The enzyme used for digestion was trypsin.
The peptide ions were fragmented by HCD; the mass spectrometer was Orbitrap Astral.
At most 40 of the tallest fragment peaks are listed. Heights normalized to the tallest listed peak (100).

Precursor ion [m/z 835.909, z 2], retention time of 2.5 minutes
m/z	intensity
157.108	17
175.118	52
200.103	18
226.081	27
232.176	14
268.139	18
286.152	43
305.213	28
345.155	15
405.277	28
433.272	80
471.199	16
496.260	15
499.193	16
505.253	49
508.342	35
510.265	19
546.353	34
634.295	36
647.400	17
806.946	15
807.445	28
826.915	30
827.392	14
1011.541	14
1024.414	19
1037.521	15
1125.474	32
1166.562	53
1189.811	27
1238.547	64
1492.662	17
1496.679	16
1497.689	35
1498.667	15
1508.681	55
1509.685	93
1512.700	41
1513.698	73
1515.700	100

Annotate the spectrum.
mz,ion
157.11,y1-H2O
175.12,y1
200.10,int(AQ)
286.15,y2-NH3
305.21,cleaved tag
405.28,a1
433.27,b1
505.25,y4
546.35,b2
634.30,y5
647.40,b3
827.39,p-NH3^2
1024.41,y8
1037.52,b6
1125.47,y9
1166.56,b7
1238.55,y10

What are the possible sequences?
[+304.2071]-QLTC[+57.0215]TEEMAQR 99%

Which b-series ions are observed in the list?
b1, b2, b3, b6 and b7.

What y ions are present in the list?
y1, y4, y5, y8, y9 and y10.

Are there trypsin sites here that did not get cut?
The peptide contains none.

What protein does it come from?
Na(+)/H(+) exchange regulatory cofactor NHE-RF2 (NHERF2, Q15599), residues 100 to 110.